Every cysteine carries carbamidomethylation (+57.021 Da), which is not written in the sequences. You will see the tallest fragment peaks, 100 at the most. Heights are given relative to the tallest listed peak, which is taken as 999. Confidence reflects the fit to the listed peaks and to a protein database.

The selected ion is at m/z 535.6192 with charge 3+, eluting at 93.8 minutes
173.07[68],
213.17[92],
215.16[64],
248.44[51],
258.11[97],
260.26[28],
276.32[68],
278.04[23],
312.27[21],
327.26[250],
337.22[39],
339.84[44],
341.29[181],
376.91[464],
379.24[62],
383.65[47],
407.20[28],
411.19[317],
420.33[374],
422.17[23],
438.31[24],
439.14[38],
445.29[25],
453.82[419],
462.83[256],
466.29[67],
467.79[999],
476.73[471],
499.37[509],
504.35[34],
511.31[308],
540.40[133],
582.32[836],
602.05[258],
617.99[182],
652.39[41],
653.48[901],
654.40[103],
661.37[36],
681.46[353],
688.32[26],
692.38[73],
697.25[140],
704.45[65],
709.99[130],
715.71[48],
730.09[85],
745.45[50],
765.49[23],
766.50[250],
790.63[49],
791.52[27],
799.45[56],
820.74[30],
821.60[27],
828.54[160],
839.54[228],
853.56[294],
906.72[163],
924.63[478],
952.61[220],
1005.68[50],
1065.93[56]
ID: [Formyl]-RPWNVASLIYETK, 0.80
Observed mass: 1603.836 Da
Annotated peaks: 540.40 y4; 653.48 y5 +I; 327.26 y5²⁺; 766.50 y6 +L; 853.56 y7 +S; 924.63 y8 +A; 462.83 y8²⁺; 582.32 b4; 681.46 b5 +V; 341.29 b5²⁺; 376.91 b6²⁺ +A; 839.54 b7 +S; 420.33 b7²⁺; 952.61 b8 +L; 476.73 b8²⁺; 730.09 b12²⁺; 1005.68 y9-H2O; 654.40 y5+i

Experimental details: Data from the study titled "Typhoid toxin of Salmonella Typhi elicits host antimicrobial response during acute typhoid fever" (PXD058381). Origin (species): Homo sapiens. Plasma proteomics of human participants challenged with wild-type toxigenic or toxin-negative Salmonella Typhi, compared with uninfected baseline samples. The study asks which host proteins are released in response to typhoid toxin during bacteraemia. The sample: material: blood plasma, immunodepleted of 14 abundant proteins. Proteins were subjected to digestion with trypsin. Acquired on LTQ Orbitrap Elite with CID. Fragment masses are of low resolution, good to about 0.5 m/z.